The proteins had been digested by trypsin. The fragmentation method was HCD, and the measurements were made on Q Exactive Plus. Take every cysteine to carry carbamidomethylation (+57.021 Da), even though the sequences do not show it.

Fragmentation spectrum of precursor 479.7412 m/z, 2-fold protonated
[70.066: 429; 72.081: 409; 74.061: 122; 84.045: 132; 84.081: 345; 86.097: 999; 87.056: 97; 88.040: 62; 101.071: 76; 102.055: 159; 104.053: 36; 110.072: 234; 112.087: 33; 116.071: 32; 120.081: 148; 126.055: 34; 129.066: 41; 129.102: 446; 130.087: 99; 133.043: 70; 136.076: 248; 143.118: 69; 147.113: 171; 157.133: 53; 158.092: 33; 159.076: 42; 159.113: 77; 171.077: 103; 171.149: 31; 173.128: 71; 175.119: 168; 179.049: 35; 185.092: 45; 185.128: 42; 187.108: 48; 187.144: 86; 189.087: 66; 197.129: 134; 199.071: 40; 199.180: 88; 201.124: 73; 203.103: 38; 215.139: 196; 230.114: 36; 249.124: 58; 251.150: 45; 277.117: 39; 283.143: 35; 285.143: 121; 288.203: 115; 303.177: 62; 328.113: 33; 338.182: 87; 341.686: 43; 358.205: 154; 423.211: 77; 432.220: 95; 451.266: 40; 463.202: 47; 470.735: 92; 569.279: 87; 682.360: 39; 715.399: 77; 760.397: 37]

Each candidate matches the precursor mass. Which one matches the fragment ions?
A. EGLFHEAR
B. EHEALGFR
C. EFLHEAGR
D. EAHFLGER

Candidate C.

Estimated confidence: 99%
Peak assignments: 86.097 = imm. L/I, 110.072 = imm. H, 175.119 = y1, 102.055 = a1, 120.081 = imm. F, 84.045 = imm. E-H2O, 285.143 = y5++, 432.220 = y4, 470.735 = prec-H2O++, 569.279 = y5, 303.177 = y3, 249.124 = a2, 341.686 = y6++, 682.360 = y6, 277.117 = b2, 112.087 = imm. R-NH3, 158.092 = y1-NH3